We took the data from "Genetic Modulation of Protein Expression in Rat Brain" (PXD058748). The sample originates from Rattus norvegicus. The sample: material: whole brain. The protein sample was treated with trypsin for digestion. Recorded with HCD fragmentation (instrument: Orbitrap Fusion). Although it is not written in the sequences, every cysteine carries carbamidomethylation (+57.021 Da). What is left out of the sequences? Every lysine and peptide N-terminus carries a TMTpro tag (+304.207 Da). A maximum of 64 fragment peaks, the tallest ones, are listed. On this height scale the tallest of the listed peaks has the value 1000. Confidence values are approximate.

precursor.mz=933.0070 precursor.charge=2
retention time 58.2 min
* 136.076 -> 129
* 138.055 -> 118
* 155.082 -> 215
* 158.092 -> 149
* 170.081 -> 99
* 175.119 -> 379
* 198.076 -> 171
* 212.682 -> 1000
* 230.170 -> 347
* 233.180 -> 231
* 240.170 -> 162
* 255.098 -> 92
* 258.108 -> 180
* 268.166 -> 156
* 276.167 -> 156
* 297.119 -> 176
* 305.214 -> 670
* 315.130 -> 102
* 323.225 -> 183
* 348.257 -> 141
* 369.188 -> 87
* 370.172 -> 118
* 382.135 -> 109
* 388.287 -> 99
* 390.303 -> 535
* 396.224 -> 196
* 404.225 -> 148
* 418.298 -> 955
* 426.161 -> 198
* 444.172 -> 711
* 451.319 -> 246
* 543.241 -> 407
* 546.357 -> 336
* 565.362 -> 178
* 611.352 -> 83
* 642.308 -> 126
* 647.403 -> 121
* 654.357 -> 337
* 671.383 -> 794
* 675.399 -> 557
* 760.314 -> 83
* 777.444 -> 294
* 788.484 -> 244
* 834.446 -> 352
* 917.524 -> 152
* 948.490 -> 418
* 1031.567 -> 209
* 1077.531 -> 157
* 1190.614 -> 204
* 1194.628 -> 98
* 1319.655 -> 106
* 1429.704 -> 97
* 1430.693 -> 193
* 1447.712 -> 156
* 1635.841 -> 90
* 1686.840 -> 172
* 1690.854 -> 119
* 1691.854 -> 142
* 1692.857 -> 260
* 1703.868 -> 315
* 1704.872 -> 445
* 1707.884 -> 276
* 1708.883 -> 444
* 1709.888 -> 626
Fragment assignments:
175.119: y1 +R
276.167: y2 +T
404.225: y3 +Q
671.383: y6 +PGI
834.446: y7 +Y
948.490: y8 +N
1077.531: y9 +E
1190.614: y10 +L
1319.655: y11 +E
1447.712: y12 +Q
418.298: b1 +L
546.357: b2 +Q
675.399: b3 +E
788.484: b4 +L
917.524: b5 +E
1031.567: b6 +N
1194.628: b7 +Y
158.092: y1-NH3
654.357: y6-NH3
1429.704: y12-H2O
1430.693: y12-NH3
390.303: a1
647.403: a3
155.082: internal PG
258.108: internal QE
268.166: internal PGI
396.224: internal PGIQ
136.076: Y immonium
305.214: tag ion
Candidate sequences:
#1 LQELENYPGIQTR [very strong]
Elemental formula: C76[13C]7H134N20[15N]2O26 | Precursor mass error: -1.1 ppm | Intensity explained: 50% | Cleavages seen: 10 of 12 | Protein: Dehydrogenase/reductase SDR family member 6 (Bdh2, D4A1J4) | Organism: Rattus norvegicus | Residues the ladder does not order: P8-I10